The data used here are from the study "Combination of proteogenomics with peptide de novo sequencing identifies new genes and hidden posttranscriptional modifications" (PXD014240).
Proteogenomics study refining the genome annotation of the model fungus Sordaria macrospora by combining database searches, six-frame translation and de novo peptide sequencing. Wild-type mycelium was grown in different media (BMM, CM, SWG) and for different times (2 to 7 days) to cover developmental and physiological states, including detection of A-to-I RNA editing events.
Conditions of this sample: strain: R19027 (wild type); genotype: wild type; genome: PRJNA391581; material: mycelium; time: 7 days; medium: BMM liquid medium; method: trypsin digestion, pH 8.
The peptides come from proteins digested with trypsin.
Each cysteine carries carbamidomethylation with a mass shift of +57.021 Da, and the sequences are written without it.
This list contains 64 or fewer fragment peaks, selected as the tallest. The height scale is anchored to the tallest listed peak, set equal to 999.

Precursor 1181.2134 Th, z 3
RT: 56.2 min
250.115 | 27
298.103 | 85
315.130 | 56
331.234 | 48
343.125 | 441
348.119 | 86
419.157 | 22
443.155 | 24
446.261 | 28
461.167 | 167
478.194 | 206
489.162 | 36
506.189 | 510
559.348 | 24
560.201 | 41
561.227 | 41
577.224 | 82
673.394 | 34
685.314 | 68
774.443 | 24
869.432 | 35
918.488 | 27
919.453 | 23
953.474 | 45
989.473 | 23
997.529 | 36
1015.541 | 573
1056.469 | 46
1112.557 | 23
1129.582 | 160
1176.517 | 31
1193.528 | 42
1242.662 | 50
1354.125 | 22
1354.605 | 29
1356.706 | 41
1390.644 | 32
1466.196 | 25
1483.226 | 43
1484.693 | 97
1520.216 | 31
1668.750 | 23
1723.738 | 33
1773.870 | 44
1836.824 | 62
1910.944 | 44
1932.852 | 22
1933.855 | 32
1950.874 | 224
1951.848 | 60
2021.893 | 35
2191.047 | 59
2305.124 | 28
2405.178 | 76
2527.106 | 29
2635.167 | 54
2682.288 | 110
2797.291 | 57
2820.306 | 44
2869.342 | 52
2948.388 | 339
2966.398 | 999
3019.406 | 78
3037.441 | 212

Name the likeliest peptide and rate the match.
(+42.01)-ADNYAPADNYTLSGHHSNGSANLNPGSTNLDALK
Match confidence: very high, 99%

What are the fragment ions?
a_3 315.13, y_3 331.23, b_3 343.13, y_4 446.26, a_4 478.19, b_4-NH3 489.16, b_4 506.19, y_5 559.35, b_5-NH3 560.20, int. PADNY 561.23, b_5 577.22, y_6 673.39, y_7 774.44, y_9 918.49, y_10-H2O 997.53, y_10 1015.54, y_11-NH3 1112.56, y_11 1129.58, y_12 1242.66, y_13 1356.71, y_27-NH3++ 1390.64, y_22 2191.05, y_24 2405.18, b_24 2527.11, y_26 2682.29, y_27 2797.29, y_29-NH3 2948.39, y_30-NH3 3019.41

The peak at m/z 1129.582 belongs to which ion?
For m/z 1129.582, the assignment is y_11: the last 11 residues (NPGSTNLDALK), charge 1+.